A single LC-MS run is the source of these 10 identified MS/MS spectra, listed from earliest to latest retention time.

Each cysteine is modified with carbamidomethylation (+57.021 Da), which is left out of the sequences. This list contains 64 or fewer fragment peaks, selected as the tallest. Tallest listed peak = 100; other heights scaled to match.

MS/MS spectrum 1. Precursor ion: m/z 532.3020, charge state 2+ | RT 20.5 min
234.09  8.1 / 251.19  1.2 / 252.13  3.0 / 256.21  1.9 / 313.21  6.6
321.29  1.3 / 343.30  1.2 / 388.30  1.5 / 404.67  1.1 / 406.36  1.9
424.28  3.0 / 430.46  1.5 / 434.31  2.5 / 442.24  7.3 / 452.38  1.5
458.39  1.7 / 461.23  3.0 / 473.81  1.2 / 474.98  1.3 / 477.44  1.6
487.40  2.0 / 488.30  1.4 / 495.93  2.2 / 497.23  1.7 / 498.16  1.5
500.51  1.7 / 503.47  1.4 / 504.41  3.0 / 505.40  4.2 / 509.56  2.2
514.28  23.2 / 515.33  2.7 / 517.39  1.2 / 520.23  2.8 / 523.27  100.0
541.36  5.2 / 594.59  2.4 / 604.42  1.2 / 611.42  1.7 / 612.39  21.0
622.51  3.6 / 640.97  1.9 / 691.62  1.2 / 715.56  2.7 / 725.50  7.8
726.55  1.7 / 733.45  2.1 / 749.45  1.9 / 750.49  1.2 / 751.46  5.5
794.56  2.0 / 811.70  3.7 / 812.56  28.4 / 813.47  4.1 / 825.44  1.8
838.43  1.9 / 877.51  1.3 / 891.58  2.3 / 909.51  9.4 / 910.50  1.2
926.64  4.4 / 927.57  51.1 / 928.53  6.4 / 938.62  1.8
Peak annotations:
ion	m/z
b2-H2O	234.09
b2	252.13
y3	313.21
b4-H2O	434.31
y4	442.24
b5-H2O	505.40
y5	541.36
y6	612.39
b6	622.51
y7	725.50
y7 M+1	726.55
b7-H2O	733.45
b7	751.46
y8-H2O	794.56
y8	812.56
y8 M+1	813.47
b9-H2O	891.58
b9	909.51
y9	927.57
y9 M+1	928.53
Best hit: K[+8.0142]DSIAVESAK[+8.0142] [high]
Elemental formula: C32[13C]12H78N8[15N]4O17; Matched intensity: 47%; Source protein: Lipoprotein (NWMN_0782, A0A0H3K6X5); Precursor neutral mass: 1062.589 Da; Residues the ladder does not order: S8-A9

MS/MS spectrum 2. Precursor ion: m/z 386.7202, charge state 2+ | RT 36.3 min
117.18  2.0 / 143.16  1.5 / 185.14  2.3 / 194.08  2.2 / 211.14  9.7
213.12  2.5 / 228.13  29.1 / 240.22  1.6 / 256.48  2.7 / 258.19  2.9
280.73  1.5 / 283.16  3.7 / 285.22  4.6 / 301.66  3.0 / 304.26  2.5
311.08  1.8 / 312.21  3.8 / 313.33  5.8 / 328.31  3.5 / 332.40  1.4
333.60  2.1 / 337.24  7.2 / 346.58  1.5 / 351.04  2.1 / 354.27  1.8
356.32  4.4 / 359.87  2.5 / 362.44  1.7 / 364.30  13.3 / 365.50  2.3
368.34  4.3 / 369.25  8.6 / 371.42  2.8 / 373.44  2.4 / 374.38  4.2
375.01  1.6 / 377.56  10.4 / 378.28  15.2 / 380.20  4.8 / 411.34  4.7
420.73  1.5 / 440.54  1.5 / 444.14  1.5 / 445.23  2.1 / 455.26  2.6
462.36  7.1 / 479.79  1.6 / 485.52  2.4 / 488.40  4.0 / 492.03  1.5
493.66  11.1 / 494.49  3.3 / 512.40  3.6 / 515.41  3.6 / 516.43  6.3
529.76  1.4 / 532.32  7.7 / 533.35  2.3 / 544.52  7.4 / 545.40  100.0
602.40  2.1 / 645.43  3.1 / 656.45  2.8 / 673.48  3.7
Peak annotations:
ion	m/z
y1	185.14
b2-NH3	211.14
b2	228.13
b3	285.22
a4	356.32
prec-H2O++	377.56
y4	488.40
y5	545.40
y6-NH3	656.45
y6	673.48
Best hit: VQGVGFR[+10.0083] [high]
Elemental formula: C28[13C]6H55N7[15N]4O9; Matched intensity: 46%; Source protein: Acylphosphatase (acyP, A6QGV5); Precursor neutral mass: 771.426 Da; Residues the ladder does not order: V4-F6

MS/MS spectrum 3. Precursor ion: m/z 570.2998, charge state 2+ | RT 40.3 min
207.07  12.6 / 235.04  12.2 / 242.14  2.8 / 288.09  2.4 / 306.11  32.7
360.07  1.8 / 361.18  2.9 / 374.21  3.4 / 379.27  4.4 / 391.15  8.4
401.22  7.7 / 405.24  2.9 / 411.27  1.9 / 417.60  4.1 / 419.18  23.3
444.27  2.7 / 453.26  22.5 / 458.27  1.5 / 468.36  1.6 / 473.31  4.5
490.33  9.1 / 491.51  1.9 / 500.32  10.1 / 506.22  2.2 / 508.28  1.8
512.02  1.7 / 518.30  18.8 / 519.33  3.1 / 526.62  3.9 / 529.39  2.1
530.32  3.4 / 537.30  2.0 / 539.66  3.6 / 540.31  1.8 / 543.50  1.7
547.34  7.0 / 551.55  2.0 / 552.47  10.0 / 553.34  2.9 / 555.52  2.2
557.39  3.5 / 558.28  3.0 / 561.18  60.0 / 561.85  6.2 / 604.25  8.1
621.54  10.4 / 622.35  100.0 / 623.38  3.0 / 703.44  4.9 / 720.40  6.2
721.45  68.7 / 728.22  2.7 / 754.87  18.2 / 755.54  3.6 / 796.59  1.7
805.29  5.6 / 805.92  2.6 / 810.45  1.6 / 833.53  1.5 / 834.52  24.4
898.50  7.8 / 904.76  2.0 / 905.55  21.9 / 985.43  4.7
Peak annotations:
ion	m/z
a2	207.07
b2	235.04
y2	242.14
b3-H2O	288.09
b3	306.11
y3	379.27
a4	391.15
b4-H2O	401.22
b4	419.18
y9++	453.26
y4-H2O or a5	490.33
b5-H2O	500.32
y4	508.28
b5	518.30
b5 M+1	519.33
b6-H2O	557.39
prec-H2O++	561.18
y6	622.35
y6 M+1	623.38
y7-H2O	703.44
y7	721.45
y8	834.52
b9	898.50
y9	905.55
b10	985.43
Best hit: SFALVGGEHSK[+8.0142] [high]
Elemental formula: C44[13C]6H78N12[15N]2O16; Matched intensity: 76%; Source protein: Catabolite control protein A (ccpA, P67655); Precursor neutral mass: 1138.585 Da; Residues the ladder does not order: S1-F2

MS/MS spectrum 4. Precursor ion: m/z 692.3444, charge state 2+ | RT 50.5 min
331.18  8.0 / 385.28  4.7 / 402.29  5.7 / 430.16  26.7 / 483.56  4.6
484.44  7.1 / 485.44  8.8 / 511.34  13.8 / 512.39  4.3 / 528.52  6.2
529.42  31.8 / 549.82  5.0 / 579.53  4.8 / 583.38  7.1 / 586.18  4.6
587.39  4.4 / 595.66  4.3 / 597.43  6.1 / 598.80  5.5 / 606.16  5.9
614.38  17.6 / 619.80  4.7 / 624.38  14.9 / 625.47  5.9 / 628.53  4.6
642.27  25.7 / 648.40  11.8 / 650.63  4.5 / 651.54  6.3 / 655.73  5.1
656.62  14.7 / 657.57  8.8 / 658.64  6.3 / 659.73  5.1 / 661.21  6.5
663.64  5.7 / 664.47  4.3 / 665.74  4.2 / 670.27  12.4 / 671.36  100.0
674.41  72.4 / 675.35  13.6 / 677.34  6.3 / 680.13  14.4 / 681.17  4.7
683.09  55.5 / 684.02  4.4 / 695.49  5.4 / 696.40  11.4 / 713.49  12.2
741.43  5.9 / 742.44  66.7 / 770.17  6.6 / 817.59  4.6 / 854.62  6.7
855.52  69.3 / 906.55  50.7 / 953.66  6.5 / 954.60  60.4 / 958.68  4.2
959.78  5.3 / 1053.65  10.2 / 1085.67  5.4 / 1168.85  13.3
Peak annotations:
ion	m/z
b3	331.18
a4	402.29
b4	430.16
y5	485.44
b5-H2O	511.34
b5	529.42
y6-NH3	597.43
y6	614.38
b6-H2O	624.38
b6	642.27
y7	671.36
prec-H2O++	683.09
b7-H2O	695.49
b7-NH3	696.40
b7	713.49
y8	742.44
y9	855.52
y10	954.60
y11	1053.65
b11	1085.67
y12	1168.85
Best hit: NTDVVIAGEDAGSK[+8.0142] [high]
Elemental formula: C50[13C]6H94N14[15N]2O24; Matched intensity: 60%; Source protein: DNA ligase (ligA, A6QID2); Precursor neutral mass: 1382.674 Da; Residues the ladder does not order: N1-T2, D10-A11, G12-K14

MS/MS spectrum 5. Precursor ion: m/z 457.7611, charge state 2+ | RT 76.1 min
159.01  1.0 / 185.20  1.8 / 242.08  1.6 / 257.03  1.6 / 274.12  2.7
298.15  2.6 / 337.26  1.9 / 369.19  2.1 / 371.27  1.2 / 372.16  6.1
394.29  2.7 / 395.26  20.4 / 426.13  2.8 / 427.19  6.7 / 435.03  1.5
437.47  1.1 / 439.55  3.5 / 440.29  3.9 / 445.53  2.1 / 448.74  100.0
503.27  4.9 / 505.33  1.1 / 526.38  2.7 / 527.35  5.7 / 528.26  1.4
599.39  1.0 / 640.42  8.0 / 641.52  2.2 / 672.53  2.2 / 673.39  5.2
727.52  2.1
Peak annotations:
ion	m/z
y2	298.15
b3-NH3	372.16
y3	395.26
prec-H2O++	448.74
b4-NH3	503.27
y4	526.38
y5	673.39
Best hit: QLFMPIR[+10.0083] [high]
Elemental formula: C36[13C]6H69N7[15N]4O9S; Matched intensity: 70%; Source protein: Glutamate--tRNA ligase (gltX, A6QEI0); Precursor neutral mass: 913.508 Da; Residues the ladder does not order: Q1-L2, I6-R7

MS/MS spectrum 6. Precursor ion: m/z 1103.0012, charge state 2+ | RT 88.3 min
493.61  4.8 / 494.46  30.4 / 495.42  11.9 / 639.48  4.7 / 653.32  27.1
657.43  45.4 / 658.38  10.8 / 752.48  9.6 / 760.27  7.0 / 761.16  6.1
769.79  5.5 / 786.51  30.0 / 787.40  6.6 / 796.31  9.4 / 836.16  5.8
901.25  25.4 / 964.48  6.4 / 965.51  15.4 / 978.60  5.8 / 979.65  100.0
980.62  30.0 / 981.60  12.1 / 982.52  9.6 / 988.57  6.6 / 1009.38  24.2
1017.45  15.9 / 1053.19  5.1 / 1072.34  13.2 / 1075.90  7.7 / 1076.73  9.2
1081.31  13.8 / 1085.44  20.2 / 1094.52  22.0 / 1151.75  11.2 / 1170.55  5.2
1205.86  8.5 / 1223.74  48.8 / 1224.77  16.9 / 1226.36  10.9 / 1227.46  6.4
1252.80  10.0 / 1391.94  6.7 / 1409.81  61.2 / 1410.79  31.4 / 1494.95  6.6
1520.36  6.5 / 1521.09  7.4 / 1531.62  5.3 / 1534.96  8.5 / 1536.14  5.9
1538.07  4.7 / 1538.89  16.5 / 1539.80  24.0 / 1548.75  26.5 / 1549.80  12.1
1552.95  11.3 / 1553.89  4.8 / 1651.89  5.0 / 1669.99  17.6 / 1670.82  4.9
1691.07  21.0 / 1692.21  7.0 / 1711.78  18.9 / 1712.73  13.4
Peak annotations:
ion	m/z
y4	494.46
y4 M+1	495.42
y5	657.43
y5 M+1	658.38
y6	786.51
y6 M+1	787.40
b7	796.31
y14++	901.25
b8-H2O	964.48
y15++	965.51
y8	979.65
y8 M+1	980.62
y16++	1009.38
y9-H2O	1076.73
y10	1223.74
y10 M+1	1224.77
y11-H2O	1391.94
y11	1409.81
y11 M+1	1410.79
b13-NH3	1531.62
y12	1538.89
b13	1548.75
b13 M+1	1549.80
y13-H2O	1651.89
y13	1669.99
y13 M+1	1670.82
b14	1711.78
b14 M+1	1712.73
Best hit: TSSEMMEWEDGK[+8.0142]EYPVIR[+10.0083] [high]
Elemental formula: C82[13C]12H143N17[15N]6O33S2; Matched intensity: 64%; Source protein: Large ribosomal subunit protein bL31B (rpmE2, A6QIW4); Precursor neutral mass: 2203.988 Da; Residues the ladder does not order: T1-S2, E9-D10, G11-K12, P15-R18

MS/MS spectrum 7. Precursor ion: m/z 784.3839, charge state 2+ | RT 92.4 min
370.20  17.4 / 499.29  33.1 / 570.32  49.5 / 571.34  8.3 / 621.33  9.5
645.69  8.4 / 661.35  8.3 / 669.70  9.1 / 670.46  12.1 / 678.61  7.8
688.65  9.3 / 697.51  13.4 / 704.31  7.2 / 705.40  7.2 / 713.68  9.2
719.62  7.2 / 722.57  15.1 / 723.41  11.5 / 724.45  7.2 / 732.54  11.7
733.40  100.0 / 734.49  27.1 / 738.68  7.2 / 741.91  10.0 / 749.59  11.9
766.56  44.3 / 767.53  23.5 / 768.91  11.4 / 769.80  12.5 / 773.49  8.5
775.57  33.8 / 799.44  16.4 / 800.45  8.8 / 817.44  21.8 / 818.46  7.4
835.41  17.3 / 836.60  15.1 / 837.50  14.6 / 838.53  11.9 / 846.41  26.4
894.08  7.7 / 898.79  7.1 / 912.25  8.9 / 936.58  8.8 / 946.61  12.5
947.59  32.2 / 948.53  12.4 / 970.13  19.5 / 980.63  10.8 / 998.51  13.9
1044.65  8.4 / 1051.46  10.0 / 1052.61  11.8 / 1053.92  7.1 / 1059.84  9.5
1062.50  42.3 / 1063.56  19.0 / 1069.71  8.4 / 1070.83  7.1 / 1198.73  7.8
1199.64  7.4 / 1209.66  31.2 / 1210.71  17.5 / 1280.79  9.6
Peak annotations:
ion	m/z
y3	370.20
y4	499.29
y5	570.32
y5 M+1	571.34
b6	621.33
y12++	697.51
b7-H2O	704.31
b7-NH3	705.40
y6	733.40
y6 M+1	734.49
prec-H2O++	775.57
b8-H2O	817.44
b8	835.41
y7	846.41
y8	947.59
y8 M+1	948.53
b9	998.51
b10-H2O	1051.46
y9	1062.50
y9 M+1	1063.56
b11	1198.73
b11 M+1	1199.64
y10	1209.66
y10 M+1	1210.71
y11	1280.79
Best hit: SSLAFDTIYAEGQR[+10.0083] [high]
Elemental formula: C62[13C]6H104N14[15N]4O24; Matched intensity: 56%; Source protein: UvrABC system protein A (uvrA, P63382); Precursor neutral mass: 1566.753 Da; Residues the ladder does not order: G12-R14

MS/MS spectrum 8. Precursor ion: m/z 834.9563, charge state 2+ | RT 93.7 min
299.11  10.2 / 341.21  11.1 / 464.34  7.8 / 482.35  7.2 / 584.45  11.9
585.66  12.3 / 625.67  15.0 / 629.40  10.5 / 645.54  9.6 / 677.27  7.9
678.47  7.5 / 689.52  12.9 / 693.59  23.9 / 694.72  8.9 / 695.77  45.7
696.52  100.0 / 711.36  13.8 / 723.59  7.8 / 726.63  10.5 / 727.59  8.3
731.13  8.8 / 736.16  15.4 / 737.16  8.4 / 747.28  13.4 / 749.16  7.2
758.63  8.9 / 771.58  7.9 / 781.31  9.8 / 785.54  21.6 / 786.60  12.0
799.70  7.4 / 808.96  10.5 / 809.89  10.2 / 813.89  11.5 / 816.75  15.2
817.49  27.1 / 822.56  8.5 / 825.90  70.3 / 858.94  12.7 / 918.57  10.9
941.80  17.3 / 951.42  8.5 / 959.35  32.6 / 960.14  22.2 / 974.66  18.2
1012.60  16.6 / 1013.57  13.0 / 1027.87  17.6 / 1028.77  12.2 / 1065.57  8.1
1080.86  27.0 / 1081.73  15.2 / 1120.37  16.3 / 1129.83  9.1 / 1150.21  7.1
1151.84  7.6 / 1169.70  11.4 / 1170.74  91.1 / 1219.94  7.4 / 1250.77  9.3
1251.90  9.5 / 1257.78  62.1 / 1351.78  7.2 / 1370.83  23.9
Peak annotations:
ion	m/z
b5-NH3	482.35
y11++	629.40
y5	645.54
y6	758.63
prec-H2O++	825.90
y8	974.66
y10	1170.74
b12-H2O	1219.94
y11	1257.78
b13	1351.78
y12	1370.83
Best hit: QGIISPVTDLNVNYK[+8.0142] [high]
Elemental formula: C68[13C]6H121N17[15N]2O24; Matched intensity: 28%; Source protein: 4-hydroxybenzoyl-CoA thioesterase (NWMN_1264, A0A0H3KG99); Precursor neutral mass: 1667.898 Da; Residues the ladder does not order: Q1-I3, P6-V7, T8-D9, N11-N13, Y14-K15

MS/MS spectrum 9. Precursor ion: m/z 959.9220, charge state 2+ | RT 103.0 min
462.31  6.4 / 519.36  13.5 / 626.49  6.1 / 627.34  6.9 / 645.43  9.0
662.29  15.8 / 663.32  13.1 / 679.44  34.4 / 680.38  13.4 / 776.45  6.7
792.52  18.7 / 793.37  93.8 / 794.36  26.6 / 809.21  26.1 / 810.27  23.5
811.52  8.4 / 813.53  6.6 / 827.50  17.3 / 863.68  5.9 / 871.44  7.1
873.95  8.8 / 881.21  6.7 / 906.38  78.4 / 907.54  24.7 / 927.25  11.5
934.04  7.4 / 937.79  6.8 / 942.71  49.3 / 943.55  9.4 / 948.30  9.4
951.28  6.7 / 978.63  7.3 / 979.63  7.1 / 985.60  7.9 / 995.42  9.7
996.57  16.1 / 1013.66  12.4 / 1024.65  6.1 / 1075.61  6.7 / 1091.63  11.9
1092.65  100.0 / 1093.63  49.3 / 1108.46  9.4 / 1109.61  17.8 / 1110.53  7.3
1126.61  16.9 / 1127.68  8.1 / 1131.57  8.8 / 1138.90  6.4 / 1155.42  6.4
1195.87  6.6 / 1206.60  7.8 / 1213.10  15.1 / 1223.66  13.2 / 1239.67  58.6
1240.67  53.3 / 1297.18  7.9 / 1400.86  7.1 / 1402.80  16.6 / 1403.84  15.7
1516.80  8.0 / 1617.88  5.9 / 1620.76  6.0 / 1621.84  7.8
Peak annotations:
ion	m/z
y3	462.31
y4	519.36
b6-H2O or y5-NH3	662.29
y5	679.44
b6	680.38
y6-NH3	776.45
y6	793.37
y6 M+1	794.36
b7	827.50
y13++	873.95
y7	906.38
y7 M+1	907.54
a8	985.60
b8-NH3	996.57
b8	1013.66
y8-NH3	1075.61
y8	1092.65
y8 M+1	1093.63
b9-NH3	1109.61
b9-NH3 M+1	1110.53
b9	1126.61
b9 M+1	1127.68
b10-NH3	1223.66
y9	1239.67
b11	1400.86
y10	1402.80
y10 M+1	1403.84
y11	1516.80
y12	1617.88
b13	1620.76
Best hit: TAETNYFWLNCGYNR[+10.0083] [high]
Elemental formula: C79[13C]6H117N19[15N]4O26S; Matched intensity: 63%; Source protein: Uncharacterized protein (NWMN_2045, A0A0H3K9S4); Precursor neutral mass: 1917.829 Da; Residues the ladder does not order: T1-A2, N14-R15

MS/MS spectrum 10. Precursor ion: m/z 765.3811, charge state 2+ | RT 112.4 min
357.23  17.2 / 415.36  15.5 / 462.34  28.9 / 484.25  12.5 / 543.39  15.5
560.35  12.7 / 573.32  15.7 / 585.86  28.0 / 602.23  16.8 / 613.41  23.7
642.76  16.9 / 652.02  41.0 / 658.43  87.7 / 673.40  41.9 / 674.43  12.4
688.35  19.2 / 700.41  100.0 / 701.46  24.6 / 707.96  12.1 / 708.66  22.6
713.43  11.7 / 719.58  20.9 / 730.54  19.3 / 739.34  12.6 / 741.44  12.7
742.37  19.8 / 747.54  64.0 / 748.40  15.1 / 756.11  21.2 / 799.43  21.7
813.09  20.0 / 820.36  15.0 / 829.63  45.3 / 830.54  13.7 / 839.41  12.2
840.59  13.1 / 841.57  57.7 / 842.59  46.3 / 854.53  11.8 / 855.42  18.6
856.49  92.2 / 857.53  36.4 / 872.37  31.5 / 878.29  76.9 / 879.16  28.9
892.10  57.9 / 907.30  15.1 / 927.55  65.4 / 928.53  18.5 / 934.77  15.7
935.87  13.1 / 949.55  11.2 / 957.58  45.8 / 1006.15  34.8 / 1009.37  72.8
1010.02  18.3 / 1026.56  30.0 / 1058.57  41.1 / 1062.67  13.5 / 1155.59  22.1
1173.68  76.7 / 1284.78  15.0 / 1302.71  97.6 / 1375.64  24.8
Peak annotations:
ion	m/z
b3	357.23
y3	415.36
y4	543.39
b5	573.32
y11++	652.02
y5	658.43
b6	688.35
y12++	708.66
b7-H2O	741.44
b7-NH3	742.37
y7	842.59
b8-H2O	854.53
b8-NH3	855.42
b8	872.37
y8	957.58
y9	1058.57
y10-H2O	1155.59
y10	1173.68
y11	1302.71
b12	1375.64
Best hit: NLEDTDAIDQFIK[+8.0142] [high]
Elemental formula: C60[13C]6H104N14[15N]2O25; Matched intensity: 34%; Source protein: Coenzyme A disulfide reductase (cdr, A6QFI1); Precursor neutral mass: 1528.748 Da; Residues the ladder does not order: A7-I8, F11-I12

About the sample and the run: Sample origin: Staphylococcus aureus subsp. aureus str. Newman. Cleaved with trypsin. Fragmentation technique: CID. The fragment scans are low resolution (about ±0.5 m/z).